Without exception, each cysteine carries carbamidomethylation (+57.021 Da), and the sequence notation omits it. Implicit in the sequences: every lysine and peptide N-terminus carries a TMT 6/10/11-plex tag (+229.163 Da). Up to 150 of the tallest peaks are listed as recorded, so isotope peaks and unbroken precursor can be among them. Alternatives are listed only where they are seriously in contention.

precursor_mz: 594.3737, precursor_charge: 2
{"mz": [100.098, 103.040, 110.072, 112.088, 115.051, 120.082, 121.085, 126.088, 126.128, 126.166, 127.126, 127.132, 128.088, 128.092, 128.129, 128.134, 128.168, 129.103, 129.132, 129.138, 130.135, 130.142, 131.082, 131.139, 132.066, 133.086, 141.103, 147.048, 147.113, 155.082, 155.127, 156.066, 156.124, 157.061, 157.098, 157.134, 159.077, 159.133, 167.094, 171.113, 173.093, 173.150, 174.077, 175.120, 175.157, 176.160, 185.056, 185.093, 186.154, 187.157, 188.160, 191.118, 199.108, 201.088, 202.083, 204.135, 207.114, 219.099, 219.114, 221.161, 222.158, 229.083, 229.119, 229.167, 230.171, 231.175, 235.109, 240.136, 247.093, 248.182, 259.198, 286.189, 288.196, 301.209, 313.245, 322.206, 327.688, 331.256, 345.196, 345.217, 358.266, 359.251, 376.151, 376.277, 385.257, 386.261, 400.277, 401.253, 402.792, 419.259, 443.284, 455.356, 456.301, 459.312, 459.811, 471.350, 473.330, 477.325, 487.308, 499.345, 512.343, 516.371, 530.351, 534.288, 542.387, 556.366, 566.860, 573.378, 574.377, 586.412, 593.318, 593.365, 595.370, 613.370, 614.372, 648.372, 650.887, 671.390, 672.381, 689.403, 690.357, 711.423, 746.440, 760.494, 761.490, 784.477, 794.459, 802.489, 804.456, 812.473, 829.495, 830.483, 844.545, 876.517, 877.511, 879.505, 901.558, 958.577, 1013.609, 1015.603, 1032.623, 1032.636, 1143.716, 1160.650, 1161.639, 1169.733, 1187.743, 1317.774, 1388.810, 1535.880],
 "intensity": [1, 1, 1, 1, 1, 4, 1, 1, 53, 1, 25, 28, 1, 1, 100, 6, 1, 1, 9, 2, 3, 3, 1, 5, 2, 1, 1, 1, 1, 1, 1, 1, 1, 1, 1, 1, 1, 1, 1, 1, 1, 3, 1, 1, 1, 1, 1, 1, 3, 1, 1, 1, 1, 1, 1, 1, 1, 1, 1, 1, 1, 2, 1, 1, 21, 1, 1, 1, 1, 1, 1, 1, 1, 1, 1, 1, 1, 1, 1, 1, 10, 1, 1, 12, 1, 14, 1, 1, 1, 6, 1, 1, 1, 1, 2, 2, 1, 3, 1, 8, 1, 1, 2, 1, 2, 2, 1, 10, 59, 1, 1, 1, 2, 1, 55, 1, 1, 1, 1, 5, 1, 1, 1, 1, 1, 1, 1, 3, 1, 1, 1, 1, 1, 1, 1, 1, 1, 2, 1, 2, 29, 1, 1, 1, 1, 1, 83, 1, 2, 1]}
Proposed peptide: GVLDPTK - 70%; else GVIDPTK - 30%
Observed mass: 1186.733 Da
Ions assigned for the leading candidate: 126.128 -> tag reporter, 127.126 -> tag reporter, 127.132 -> tag reporter, 128.129 -> tag reporter, 128.134 -> tag reporter, 129.132 -> tag reporter, 129.138 -> tag reporter, 130.135 -> tag reporter, 130.142 -> tag reporter, 131.139 -> tag reporter, 171.113 -> int. PT-CO, 199.108 -> int. PT, 229.119 -> int. LD, 230.171 -> intact tag, 231.175 -> intact tag 13C, 259.198 -> a(1), 358.266 -> a(2), 359.251 -> y(1)-NH3, 376.277 -> y(1), 386.261 -> b(2), 459.312 -> y(2)-H2O, 471.350 -> a(3), 477.325 -> y(2), 499.345 -> b(3), 556.366 -> y(3)-H2O, 574.377 -> y(3), 614.372 -> b(4), 671.390 -> y(4)-H2O, 672.381 -> y(4)-NH3, 689.403 -> y(4), 711.423 -> b(5), 784.477 -> y(5)-H2O, 794.459 -> b(6)-H2O, 802.489 -> y(5), 812.473 -> b(6), 901.558 -> y(6), 1187.743 -> prec

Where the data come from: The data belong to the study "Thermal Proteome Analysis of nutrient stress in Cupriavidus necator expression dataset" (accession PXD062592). The sample material stems from Cupriavidus necator H16. Digested with trypsin. Acquired on Q Exactive. These are deconvoluted peaks, so an ion of higher charge, the precursor included, can appear at its 1+ m/z.